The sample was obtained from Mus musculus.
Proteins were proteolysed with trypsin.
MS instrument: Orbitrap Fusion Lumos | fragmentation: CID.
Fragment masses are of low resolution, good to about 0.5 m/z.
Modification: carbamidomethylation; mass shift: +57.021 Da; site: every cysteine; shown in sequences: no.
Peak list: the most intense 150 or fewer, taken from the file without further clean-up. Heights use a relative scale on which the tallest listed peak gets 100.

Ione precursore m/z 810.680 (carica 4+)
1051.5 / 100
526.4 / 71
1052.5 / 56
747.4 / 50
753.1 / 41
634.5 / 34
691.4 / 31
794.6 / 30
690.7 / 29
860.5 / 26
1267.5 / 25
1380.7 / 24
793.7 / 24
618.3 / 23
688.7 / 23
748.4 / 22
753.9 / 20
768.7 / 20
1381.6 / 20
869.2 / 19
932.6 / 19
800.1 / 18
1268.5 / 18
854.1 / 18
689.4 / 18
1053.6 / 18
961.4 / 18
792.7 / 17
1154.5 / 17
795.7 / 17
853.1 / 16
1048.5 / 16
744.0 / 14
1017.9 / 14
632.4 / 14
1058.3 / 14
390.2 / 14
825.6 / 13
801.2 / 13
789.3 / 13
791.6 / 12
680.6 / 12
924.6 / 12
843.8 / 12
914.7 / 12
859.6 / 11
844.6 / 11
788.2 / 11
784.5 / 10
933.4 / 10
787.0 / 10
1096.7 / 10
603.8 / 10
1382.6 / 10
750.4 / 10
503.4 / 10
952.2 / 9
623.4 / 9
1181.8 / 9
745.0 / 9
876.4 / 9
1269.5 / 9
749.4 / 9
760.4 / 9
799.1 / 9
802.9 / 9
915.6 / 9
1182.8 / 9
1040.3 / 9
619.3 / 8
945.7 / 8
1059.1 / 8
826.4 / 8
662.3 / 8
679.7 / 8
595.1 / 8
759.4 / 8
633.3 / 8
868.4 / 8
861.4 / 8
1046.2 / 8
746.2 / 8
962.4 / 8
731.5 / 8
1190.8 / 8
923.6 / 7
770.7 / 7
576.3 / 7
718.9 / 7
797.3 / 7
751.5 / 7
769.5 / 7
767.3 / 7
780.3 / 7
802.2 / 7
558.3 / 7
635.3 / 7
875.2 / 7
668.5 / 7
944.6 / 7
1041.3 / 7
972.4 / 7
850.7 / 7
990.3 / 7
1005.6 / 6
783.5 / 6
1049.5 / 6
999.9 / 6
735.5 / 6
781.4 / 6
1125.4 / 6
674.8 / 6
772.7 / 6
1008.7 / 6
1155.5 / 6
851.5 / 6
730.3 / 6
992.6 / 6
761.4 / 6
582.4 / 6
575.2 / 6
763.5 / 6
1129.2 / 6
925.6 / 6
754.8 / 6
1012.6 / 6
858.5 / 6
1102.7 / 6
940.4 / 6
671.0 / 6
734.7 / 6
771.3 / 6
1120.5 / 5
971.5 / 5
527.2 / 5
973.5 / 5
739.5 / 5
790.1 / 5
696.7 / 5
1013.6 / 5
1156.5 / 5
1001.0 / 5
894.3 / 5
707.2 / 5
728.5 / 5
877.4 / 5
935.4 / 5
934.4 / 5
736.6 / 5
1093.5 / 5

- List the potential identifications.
  VNDLAHQLTTLGIQLSPYNLSTLEDLNTR
Estimated probability: 99%
Other candidates: none in contention

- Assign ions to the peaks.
  y6 = 747.4, b14++ = 753.1, y7 = 860.5, y5 = 618.3, y6 isotope = 748.4, y16++ = 932.6, y8 = 961.4, b16++ = 853.1, y9 = 1048.5, y18++ = 1017.9, b12++ or b6-H2O = 632.4, y3 = 390.2, b20++ = 1096.7, b11++ = 603.8, y4 = 503.4, b7-H2O = 760.4, b19++ = 1040.3, y5 isotope = 619.3, y7 isotope = 861.4, y8 isotope = 962.4, y9 isotope = 1049.5, b9 = 992.6, b10 = 1093.5

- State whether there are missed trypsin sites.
  The peptide contains none.